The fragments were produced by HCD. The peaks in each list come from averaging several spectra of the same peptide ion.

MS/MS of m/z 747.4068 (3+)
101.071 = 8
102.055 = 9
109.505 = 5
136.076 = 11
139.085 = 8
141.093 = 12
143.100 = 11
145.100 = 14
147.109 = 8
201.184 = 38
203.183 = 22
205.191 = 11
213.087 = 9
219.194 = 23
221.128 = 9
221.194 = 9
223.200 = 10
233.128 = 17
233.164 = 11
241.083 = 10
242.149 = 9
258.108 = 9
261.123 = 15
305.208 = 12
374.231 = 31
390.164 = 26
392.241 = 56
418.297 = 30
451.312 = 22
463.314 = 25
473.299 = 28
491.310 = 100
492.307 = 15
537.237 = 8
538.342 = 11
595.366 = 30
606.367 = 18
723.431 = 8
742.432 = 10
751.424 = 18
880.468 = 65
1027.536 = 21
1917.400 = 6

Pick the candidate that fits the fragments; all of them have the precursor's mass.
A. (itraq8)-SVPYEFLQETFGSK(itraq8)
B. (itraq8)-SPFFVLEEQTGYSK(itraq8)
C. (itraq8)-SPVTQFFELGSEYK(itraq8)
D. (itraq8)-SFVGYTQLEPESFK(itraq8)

Chosen: A ((itraq8)-SVPYEFLQETFGSK(itraq8)). The b and y ion matches total 9 for A, 3 for B, 2 for C and 2 for D.

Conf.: 0.99
Annotation: 101.071 = Q immonium, 102.055 = E immonium, 136.076 = Y immonium, 233.128 = int(PY-CO), 242.149 = int(LQ), 258.108 = int(QE), 261.123 = int(PY), 305.208 = intact tag, 390.164 = int(PYE), 392.241 = b1, 451.312 = y1, 463.314 = a2, 473.299 = b2-H2O, 491.310 = b2, 492.307 = b2 isotope, 537.237 = int(PYEF), 538.342 = y2, 595.366 = y3, 723.431 = a4, 742.432 = y4, 751.424 = b4, 880.468 = b5, 1027.536 = b6